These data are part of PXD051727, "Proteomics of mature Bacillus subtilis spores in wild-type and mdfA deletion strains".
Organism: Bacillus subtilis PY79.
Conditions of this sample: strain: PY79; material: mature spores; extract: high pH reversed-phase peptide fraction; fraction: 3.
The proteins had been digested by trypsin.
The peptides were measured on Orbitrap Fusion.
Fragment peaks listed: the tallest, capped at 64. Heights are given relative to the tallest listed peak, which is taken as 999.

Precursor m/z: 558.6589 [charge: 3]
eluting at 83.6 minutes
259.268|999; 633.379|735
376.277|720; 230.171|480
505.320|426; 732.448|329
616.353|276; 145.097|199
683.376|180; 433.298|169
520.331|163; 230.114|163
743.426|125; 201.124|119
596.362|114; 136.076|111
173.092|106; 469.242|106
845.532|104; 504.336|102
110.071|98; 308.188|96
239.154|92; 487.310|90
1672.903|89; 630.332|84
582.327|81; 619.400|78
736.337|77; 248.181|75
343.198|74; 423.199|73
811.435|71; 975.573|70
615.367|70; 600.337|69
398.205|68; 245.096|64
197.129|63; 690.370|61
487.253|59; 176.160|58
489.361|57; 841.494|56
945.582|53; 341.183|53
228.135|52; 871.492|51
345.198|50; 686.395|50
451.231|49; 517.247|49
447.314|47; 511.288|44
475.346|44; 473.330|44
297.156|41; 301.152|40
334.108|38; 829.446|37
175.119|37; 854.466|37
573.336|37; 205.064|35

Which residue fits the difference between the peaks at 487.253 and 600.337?
Taking the difference yields 113.084, in agreement with leucine or isoleucine (L/I), residue mass 113.084.

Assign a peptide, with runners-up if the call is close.
TAGASVLTQLVQEK(+229.16)
Chance of being right: 99%

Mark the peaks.
633.379 = y(3)+, 376.277 = y(1)+, 230.171 = tag ion, 505.320 = y(2)+, 732.448 = y(4)+, 616.353 = y(3)-NH3+, 145.097 = a(2)+, 683.376 = b(8)-H2O+, 230.114 = b(3)+, 173.092 = b(2)+, 469.242 = b(6)-H2O+, 845.532 = y(5)+, 308.188 = y(3)-H2O++, 487.310 = y(2)-H2O+, 582.327 = b(7)-H2O+, 343.198 = internal LTQ, 811.435 = b(9)-H2O+, 615.367 = y(3)-H2O+, 600.337 = b(7)+, 487.253 = b(6)+, 228.135 = internal VQ, 301.152 = b(4)+, 829.446 = b(9)+

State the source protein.
Foldase protein PrsA (prsA, P24327), residues 48 to 61.